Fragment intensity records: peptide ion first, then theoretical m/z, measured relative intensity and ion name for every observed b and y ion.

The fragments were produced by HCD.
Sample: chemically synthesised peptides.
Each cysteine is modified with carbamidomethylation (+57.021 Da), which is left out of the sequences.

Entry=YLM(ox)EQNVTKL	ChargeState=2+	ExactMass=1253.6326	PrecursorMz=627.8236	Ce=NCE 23
1123.545 | 2.7 <b9>
1091.577 | 9.5 <y9>
995.450 | 34.8 <b8>
978.492 | 100.0 <y8>
894.403 | 34.9 <b7>
831.457 | 43.1 <y7>
795.334 | 8.6 <b6>
702.414 | 14.2 <y6>
681.291 | 8.5 <b5>
574.356 | 12.6 <y5>
562.276 | 19.5 <b9++>
553.233 | 8.0 <b4>
546.292 | 23.9 <y9++>
489.750 | 34.5 <y8++>
460.313 | 7.8 <y4>
424.190 | 22.4 <b3>
361.245 | 37.4 <y3>
277.155 | 40.6 <b2>
260.197 | 33.1 <y2>
132.102 | 1.8 <y1>
$$$$

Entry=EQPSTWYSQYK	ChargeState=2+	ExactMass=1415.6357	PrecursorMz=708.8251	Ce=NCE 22
1270.537 | 0.4 <b10>
1159.542 | 71.0 <y9>
1062.489 | 3.8 <y8>
975.457 | 7.1 <y7>
892.384 | 0.5 <b7>
874.409 | 12.7 <y6>
729.320 | 0.8 <b6>
688.330 | 15.1 <y5>
644.304 | 0.9 <y10++>
580.275 | 100.0 <y9++>
525.267 | 9.3 <y4>
442.193 | 0.4 <b4>
438.235 | 1.4 <y3>
355.161 | 0.6 <b3>
310.176 | 3.8 <y2>
258.108 | 38.3 <b2>
147.113 | 2.3 <y1>
$$$$

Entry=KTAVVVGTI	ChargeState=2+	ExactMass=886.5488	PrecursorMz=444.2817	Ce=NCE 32
756.461 | 18.6 <b8>
655.414 | 34.1 <b7>
598.392 | 31.6 <b6>
499.324 | 82.3 <b5>
400.255 | 26.9 <b4>
389.239 | 1.9 <y4>
328.211 | 1.4 <b7++>
301.187 | 5.3 <b3>
299.700 | 4.1 <b6++>
290.171 | 8.3 <y3>
233.150 | 40.5 <y2>
230.150 | 7.0 <b2>
132.102 | 100.0 <y1>
$$$$

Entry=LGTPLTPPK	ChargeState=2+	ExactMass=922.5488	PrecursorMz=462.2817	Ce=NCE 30
810.472 | 39.6 <y8>
652.403 | 97.8 <y6>
442.266 | 23.4 <y4>
377.229 | 17.7 <y7++>
341.218 | 78.4 <y3>
326.705 | 60.4 <y6++>
272.160 | 21.4 <b3>
244.166 | 34.8 <y2>
171.113 | 50.8 <b2>
147.113 | 100.0 <y1>
$$$$

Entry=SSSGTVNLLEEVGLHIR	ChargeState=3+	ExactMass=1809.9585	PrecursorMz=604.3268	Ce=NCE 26
1292.732 | 3.0 <y11>
1178.689 | 2.7 <y10>
1065.605 | 11.8 <y9>
952.521 | 19.5 <y8>
862.471 | 8.0 <y16++>
823.478 | 12.7 <y7>
818.954 | 100.0 <y15++>
775.438 | 42.2 <y14++>
746.928 | 15.8 <y13++>
746.368 | 1.4 <b8>
696.404 | 25.5 <y12++>
694.436 | 9.4 <y6>
646.870 | 28.4 <y11++>
633.284 | 0.8 <b7>
595.367 | 25.0 <y5>
589.848 | 6.1 <y10++>
538.346 | 4.7 <y4>
533.306 | 10.5 <y9++>
476.764 | 4.3 <y8++>
425.262 | 8.8 <y3>
420.173 | 2.6 <b5>
412.243 | 2.7 <y7++>
347.722 | 3.6 <y6++>
319.125 | 1.6 <b4>
298.187 | 2.4 <y5++>
288.203 | 4.5 <y2>
262.103 | 0.5 <b3>
213.135 | 0.7 <y3++>
175.119 | 5.1 <y1>
175.071 | 35.1 <b2>
$$$$

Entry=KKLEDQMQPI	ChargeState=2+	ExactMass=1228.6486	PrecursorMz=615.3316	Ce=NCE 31
1001.508 | 40.6 <b8>
873.450 | 10.1 <b7>
742.409 | 4.9 <b6>
614.351 | 4.1 <b5>
549.784 | 1.5 <b9++>
501.258 | 4.5 <b8++>
499.324 | 2.3 <b4>
437.229 | 2.1 <b7++>
371.708 | 0.5 <b6++>
370.281 | 1.7 <b3>
357.213 | 0.9 <y3>
307.679 | 0.4 <b5++>
257.197 | 2.0 <b2>
229.155 | 100.0 <y2>
132.102 | 2.8 <y1>
$$$$

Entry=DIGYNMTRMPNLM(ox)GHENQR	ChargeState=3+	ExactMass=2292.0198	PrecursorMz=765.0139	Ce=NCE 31
1293.571 | 4.3 <b11>
1211.559 | 3.5 <y10>
1114.506 | 4.7 <y9>
1082.476 | 7.5 <b9>
1032.962 | 100.0 <y17++>
1004.451 | 19.9 <y16++>
1000.463 | 4.6 <y8>
951.435 | 7.1 <b8>
922.919 | 58.0 <y15++>
887.379 | 9.1 <y7>
874.389 | 6.3 <b15++>
865.898 | 26.1 <y14++>
800.378 | 23.3 <y13++>
749.854 | 7.0 <y12++>
740.343 | 34.2 <y6>
683.322 | 10.4 <y5>
606.283 | 8.7 <y10++>
546.263 | 13.1 <y4>
500.735 | 8.3 <y8++>
417.220 | 9.9 <y3>
370.675 | 7.6 <y6++>
342.165 | 11.3 <y5++>
286.140 | 34.0 <b3>
229.118 | 32.0 <b2>
175.119 | 15.3 <y1>
$$$$